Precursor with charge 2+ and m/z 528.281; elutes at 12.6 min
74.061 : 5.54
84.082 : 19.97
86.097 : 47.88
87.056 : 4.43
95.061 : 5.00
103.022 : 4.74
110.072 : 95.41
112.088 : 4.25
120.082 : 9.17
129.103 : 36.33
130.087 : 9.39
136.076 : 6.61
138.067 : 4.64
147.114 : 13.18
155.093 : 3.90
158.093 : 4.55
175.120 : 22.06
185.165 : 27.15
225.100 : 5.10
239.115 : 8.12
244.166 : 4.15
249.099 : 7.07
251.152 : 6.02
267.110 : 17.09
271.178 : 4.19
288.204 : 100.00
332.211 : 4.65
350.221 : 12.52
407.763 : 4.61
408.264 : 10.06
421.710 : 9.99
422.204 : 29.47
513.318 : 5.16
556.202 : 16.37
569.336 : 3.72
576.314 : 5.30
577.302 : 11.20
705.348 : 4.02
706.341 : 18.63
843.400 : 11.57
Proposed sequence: VIHESSN(+0.98)LR
Posterior probability: 99%
Cleavages seen: 5 of 8
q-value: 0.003
Observed mass: 1054.547 Da
Order taken from the database: V1-I2, S5-N7
Explained peaks: y1 at 175.120, y2 at 288.204, y5 at 577.302, y6 at 706.341, y7 at 843.400, y7^2 at 422.204, b3 at 350.221, y1-NH3 at 158.093, y2-NH3 at 271.178, b3-H2O at 332.211, a2 at 185.165, HE-CO internal at 239.115, HE-H2O internal at 249.099, IH internal at 251.152, HE internal at 267.110, immonium L/I at 86.097, immonium H at 110.072, immonium R-NH3 at 112.088

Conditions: Organisms in this study: Candidatus Kuenenia stuttgartensis and Candidatus Brocadia sapporoensis. Sample conditions: material: enrichment culture biomass. The enzyme used for digestion was trypsin. Acquired on Q Exactive with HCD.